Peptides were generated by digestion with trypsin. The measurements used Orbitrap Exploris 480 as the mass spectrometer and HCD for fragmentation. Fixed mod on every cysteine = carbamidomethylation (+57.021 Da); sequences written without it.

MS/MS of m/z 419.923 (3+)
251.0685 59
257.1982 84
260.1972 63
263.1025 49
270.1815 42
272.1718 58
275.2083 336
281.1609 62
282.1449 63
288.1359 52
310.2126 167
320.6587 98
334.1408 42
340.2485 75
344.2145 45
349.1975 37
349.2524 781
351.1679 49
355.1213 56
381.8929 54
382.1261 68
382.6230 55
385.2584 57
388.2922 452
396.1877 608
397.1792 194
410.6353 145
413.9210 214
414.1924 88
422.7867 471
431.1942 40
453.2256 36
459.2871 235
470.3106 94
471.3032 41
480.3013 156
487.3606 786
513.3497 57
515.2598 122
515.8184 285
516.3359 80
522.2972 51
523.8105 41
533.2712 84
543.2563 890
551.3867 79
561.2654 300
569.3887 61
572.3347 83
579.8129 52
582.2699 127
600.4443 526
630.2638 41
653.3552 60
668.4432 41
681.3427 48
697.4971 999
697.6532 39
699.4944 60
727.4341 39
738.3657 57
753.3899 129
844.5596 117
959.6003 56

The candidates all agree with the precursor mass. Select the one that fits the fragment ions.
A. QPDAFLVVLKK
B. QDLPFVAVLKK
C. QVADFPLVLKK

C

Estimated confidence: very strong
Annotated peaks:
y6: 697.4971
b5-H2O: 543.2563
y4: 487.3606
y6²⁺: 349.2524
b4-H2O: 396.1877
y5: 600.4443
y7²⁺: 422.7867
y3: 388.2922
y2: 275.2083
b5: 561.2654
y9²⁺: 515.8184
precursor-H2O³⁺: 413.9210
int. PLV: 310.2126
y8²⁺: 480.3013
b7-H2O: 753.3899
y7: 844.5596
y2-H2O: 257.1982
a5: 533.2712
b3-NH3: 282.1449
b3-H2O: 281.1609
y8: 959.6003
int. DF: 263.1025
y9³⁺: 344.2145
int. ADF: 334.1408
int. ADFP: 431.1942